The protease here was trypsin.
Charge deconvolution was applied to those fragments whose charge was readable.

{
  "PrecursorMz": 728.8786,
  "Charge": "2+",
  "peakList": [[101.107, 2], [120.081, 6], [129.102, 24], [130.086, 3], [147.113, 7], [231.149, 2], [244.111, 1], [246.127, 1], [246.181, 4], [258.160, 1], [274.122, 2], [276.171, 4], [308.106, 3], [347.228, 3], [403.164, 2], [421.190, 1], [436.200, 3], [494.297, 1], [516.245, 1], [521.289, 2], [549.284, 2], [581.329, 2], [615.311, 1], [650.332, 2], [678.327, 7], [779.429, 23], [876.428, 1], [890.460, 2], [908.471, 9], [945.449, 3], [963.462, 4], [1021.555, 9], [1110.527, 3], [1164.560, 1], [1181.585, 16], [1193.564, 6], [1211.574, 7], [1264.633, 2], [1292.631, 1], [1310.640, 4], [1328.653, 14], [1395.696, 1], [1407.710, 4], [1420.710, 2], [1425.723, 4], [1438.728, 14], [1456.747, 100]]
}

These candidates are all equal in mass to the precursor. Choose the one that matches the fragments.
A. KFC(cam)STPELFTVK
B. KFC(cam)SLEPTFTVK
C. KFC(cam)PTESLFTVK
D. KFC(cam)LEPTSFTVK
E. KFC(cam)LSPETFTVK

Choose D, KFC(cam)LEPTSFTVK. In terms of matched b and y ions, the counts are 13 for A, 13 for B, 13 for C, 19 for D and 15 for E.

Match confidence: very strong, 99%
Peak labels: {"147.11": "y1", "246.18": "y2", "347.23": "y3", "494.30": "y4", "581.33": "y5", "779.43": "y7", "908.47": "y8", "1021.56": "y9", "1181.59": "y10", "1328.65": "y11", "276.17": "b2", "436.20": "b3", "549.28": "b4", "678.33": "b5", "876.43": "b7", "963.46": "b8", "1110.53": "b9", "1211.57": "b10", "1310.64": "b11", "129.10": "y1-H2O", "130.09": "y1-NH3", "890.46": "y8-H2O", "1164.56": "y10-NH3", "258.16": "b2-H2O", "945.45": "b8-H2O", "1193.56": "b10-H2O", "1292.63": "b11-H2O", "101.11": "a1", "521.29": "a4", "650.33": "a5", "1456.75": "parent", "246.13": "int C(cam)L-CO", "274.12": "int C(cam)L", "308.11": "int FC(cam)", "403.16": "int C(cam)LE", "421.19": "int FC(cam)L", "120.08": "Imm-F"}